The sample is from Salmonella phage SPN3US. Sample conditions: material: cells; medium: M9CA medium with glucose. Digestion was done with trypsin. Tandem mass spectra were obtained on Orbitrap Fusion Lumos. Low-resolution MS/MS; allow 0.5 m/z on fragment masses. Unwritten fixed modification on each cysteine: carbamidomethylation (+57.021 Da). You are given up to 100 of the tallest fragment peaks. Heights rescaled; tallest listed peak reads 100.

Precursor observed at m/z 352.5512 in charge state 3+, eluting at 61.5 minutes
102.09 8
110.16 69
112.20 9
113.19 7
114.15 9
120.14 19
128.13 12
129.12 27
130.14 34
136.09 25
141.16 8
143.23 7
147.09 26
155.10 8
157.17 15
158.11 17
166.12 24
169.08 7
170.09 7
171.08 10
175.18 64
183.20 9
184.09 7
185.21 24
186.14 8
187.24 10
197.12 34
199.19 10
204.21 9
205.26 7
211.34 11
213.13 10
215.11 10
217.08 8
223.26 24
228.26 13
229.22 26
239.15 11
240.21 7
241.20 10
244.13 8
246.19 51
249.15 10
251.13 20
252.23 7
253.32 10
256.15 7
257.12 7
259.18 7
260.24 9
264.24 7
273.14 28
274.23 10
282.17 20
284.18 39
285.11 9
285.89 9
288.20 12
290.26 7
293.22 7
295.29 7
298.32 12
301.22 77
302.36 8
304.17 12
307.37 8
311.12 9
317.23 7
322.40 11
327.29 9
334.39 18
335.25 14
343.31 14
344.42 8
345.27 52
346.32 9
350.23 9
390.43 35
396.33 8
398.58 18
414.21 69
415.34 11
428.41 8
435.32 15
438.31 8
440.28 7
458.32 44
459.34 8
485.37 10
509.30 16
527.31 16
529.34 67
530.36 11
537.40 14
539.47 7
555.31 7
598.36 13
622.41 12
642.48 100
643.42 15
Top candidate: IYHLALVAR - 99%
Molecular formula: C50H82N14O11
Precursor error: +2.9 ppm
Intensity explained: 41%
Cleavages seen: 7 of 8
Precursor neutral mass: 1054.632 Da
Residues whose order the peaks leave open: I1-Y2
Annotated peaks:
175.18,y1
246.19,y2
345.27,y3
458.32,y4
529.34,y5
642.48,y6
390.43,y7++
414.21,b3
527.31,b4
264.24,b4++
598.36,b5
157.17,y1-H2O
158.11,y1-NH3
327.29,y3-H2O
259.18,b2-H2O
249.15,a2
110.16,imm H
136.09,imm Y
415.34,b3 iso1
459.34,y4 iso1
530.36,y5 iso1
643.42,y6 iso1